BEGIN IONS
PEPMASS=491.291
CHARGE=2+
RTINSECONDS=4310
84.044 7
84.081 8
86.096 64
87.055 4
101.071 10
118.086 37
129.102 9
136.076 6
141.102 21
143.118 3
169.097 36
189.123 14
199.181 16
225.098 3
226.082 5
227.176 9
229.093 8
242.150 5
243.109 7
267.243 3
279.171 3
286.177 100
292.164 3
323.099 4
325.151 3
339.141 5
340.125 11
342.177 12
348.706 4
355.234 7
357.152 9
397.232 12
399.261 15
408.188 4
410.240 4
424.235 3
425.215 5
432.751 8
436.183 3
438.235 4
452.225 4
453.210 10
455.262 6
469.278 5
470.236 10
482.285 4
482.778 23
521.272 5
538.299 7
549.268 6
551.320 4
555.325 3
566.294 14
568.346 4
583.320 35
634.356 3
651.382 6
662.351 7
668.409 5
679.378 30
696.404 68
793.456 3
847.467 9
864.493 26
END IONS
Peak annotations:
- 118.086: y1 +V
- 189.123: y2 +A
- 286.177: y3 +P
- 399.261: y4 +L
- 227.176: b2 +LL
- 355.234: b3 +Q
- 469.278: b4 +N
- 583.320: b5 +N
- 696.404: b6 +L
- 793.456: b7 +P
- 864.493: b8 +A
- 566.294: b5-17
- 679.378: b6-17
- 847.467: b8-17
- 199.181: a2
- 555.325: a5
- 668.409: a6
- 482.285: p-18^2
- 482.778: p-17^2
- 141.102: int(PA-28)
- 169.097: int(PA)
- 229.093: int(NN)
- 242.150: int(LQ)
- 243.109: int(QN)
- 342.177: int(NNL)
- 357.152: int(QNN)
- 470.236: int(LQNN)
- 84.044: immonium Q-17
- 86.096: immonium L/I
- 87.055: immonium N
- 101.071: immonium Q
ID: LLQNNLPAV (99%)
Modified residues: none; Theoretical neutral mass: 980.5655 Da; Matched intensity: 78%; Backbone bonds with an ion: 7 of 8; Protein: T-complex protein 1 subunit epsilon (CCT5, P48643); Protein positions: 314-322; Taxon: Homo sapiens; Order taken from the database: none

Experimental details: Organism: Homo sapiens. Sample conditions: run type: fraction series; strain: SK-N-MC expressing HLA-A*02:01; material: cells; health: Ewing sarcoma; treatment: interferon gamma; dose: 100 IU/mL; time: 24 h; extract: HLA class I peptides (bb7.2 immunoprecipitation); fraction: 9. The peptides were measured without protease digestion. The instrument was Orbitrap Fusion, and the fragmentation method was HCD.